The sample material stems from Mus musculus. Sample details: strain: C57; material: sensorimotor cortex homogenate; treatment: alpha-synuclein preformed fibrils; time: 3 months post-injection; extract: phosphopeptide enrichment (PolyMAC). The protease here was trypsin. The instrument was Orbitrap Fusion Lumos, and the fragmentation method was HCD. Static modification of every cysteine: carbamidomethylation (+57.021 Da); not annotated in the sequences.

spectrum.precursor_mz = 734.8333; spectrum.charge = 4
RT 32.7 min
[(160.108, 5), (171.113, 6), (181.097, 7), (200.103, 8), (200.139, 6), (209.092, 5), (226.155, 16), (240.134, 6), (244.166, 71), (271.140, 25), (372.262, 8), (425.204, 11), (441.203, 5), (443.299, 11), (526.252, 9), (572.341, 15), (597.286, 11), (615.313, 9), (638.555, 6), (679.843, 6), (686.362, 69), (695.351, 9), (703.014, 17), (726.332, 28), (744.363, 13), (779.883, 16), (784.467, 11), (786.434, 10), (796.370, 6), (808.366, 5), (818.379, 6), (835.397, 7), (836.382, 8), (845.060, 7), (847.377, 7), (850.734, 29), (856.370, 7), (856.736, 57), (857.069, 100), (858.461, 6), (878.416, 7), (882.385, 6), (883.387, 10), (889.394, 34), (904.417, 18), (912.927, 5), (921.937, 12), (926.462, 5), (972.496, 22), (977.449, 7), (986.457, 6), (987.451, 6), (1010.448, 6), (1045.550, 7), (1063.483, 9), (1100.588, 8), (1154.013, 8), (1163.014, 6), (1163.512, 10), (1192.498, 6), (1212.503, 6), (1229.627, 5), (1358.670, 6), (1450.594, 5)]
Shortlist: {"AAQPPTETAESS[+79.9663]QAEEEKDAVDEAKPK": "moderate", "AAQPPTETAES[+79.9663]SQAEEEKDAVDEAKPK": "very weak"}
Source protein: Neuromodulin (Gap43, P06837)
Protein positions: 182-208
Taxon: Mus musculus
Neutral mass: 2935.304 Da
Fragment annotation under the best match:
y2-18	226.155
y2	244.166
b3	271.140
y3	372.262
PPTE internal	425.204
y4	443.299
PPTET internal	526.252
y5	572.341
PPTETA internal	597.286
y11^2	615.313
y12^2	679.843
y13^2	744.363
y14^2	779.883
y7	786.434
b8	796.370
y15-17^2	835.397
y16-98^2	878.416
y24^3	889.394
y17-98^2	921.937
y9	972.496
y18-98^2	986.457
y10	1100.588
y11	1229.627
y12	1358.670